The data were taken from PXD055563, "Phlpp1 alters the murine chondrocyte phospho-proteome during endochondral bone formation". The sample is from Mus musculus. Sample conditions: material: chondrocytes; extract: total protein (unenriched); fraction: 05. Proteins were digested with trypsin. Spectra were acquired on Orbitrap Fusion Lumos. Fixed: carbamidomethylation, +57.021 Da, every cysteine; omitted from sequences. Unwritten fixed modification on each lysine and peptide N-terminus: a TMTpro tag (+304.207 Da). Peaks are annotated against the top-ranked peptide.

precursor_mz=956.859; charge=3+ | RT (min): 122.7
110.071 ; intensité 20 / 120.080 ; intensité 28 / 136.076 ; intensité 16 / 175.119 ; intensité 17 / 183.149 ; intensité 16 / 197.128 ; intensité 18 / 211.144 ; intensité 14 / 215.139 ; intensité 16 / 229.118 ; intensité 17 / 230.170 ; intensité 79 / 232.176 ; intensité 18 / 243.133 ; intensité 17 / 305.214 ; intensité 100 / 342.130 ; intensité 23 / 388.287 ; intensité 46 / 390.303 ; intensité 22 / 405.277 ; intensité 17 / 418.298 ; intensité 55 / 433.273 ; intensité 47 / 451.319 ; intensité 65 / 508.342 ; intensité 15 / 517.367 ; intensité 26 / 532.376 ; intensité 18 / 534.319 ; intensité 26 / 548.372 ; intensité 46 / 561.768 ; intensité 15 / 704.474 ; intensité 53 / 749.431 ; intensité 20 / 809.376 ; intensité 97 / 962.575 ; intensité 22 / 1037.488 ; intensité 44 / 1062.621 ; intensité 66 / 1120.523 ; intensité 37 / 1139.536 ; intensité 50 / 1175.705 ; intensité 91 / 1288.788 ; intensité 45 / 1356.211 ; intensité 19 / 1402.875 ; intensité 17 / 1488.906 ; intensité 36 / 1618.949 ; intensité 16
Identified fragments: 451.319: y1; 548.372: y2; 704.474: y3; 1062.621: y7; 1175.705: y8; 1288.788: y9; 1488.906: y11; 433.273: b1; 534.319: b2; 809.376: b4; 1037.488: b6; 1120.523: b7-18; 405.277: a1; 197.128: internal TL-18; 215.139: internal TL; 229.118: internal DL; 243.133: internal LE; 305.214: intact tag
Candidate: QTCDLDTLESLLLTAADRPK
Assignment confidence: firm
Modified residues: only the fixed ones
Formula: C111[13C]14H212N28[15N]4O41S
Matched intensity: 59%
Bond coverage: 11 of 19
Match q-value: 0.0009
From protein: UDP-glucose:glycoprotein glucosyltransferase 1 (Uggt1, Q6P5E4)
Observed mass: 2867.555 Da
Order not shown by the fragments: C3-D4, L5-D6, T7-E9, S10-L11, T14-D17